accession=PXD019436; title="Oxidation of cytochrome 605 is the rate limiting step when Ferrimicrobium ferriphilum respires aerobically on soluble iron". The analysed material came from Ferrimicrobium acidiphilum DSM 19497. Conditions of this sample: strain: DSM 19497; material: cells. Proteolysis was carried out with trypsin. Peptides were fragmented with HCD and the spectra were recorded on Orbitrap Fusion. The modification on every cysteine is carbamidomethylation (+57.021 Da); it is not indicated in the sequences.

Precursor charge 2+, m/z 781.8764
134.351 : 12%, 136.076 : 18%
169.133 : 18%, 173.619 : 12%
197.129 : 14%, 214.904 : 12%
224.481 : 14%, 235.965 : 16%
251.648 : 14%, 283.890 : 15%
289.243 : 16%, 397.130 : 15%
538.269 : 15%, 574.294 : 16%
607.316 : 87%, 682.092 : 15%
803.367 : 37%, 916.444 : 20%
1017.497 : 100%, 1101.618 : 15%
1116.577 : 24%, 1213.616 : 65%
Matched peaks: 136.076 is immonium Y; 169.133 is internal PV-CO; 197.129 is internal PV; 574.294 is y6; 607.316 is y12 2+; 803.367 is y8; 916.444 is y9; 1017.497 is y10; 1116.577 is y11; 1213.616 is y12
Ranked matches:
- EGYPVTLNDAAGAER [90%]
Modified residues: none; Calculated monoisotopic mass: 1561.7372 Da; Precursor error: +0.6 ppm; Matched intensity: 70%; Bonds covered: 6 of 14; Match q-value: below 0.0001; Protein match: Putative hydrolase YxeP (yxeP, A0A0D8FXT0); Species: Ferrimicrobium acidiphilum; Termini: one end was not made by the enzyme